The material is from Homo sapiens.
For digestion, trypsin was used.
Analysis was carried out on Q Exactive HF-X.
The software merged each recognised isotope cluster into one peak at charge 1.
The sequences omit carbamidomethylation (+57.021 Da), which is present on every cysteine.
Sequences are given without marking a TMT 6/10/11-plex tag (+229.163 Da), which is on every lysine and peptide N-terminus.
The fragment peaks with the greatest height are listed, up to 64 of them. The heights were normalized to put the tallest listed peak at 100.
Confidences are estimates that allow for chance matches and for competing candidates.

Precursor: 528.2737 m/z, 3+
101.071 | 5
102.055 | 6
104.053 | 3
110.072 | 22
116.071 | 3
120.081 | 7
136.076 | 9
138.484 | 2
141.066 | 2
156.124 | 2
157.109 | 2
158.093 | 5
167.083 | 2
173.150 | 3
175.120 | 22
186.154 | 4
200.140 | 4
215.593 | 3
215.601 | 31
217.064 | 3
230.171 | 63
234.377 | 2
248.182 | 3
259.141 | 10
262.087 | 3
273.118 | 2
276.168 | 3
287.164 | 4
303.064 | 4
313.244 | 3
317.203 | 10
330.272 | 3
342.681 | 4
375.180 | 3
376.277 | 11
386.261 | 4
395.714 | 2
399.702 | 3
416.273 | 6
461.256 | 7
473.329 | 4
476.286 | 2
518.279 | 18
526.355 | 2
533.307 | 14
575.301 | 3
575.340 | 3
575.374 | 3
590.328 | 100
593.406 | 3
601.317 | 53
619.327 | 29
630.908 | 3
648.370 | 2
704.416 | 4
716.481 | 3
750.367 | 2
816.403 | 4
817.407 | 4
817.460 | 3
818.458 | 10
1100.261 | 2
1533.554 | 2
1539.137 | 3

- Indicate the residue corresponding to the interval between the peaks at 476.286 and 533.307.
  Measured gap 57.021 versus residue mass 57.021: a match to glycine (G).

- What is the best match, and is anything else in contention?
  SGSGTM(ox)NLGGSLTR (high, 99%)

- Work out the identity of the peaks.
  590.328 is y6; 230.171 is whole tag; 601.317 is b5-18; 619.327 is b5; 175.120 is y1; 518.279 is b4; 533.307 is y5; 317.203 is b1; 259.141 is y2-17; 461.256 is b3; 158.093 is y1-17; 816.403 is b7-64; 276.168 is y2; 104.053 is imm(M); 262.087 is internal-M(ox)N; 817.460 is y8; 476.286 is y4; 157.109 is y1-18

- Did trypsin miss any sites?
  Missed cleavages: none.

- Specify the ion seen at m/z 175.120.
  mz=175.120; ion=y1; description=the last residue (R), charge 1+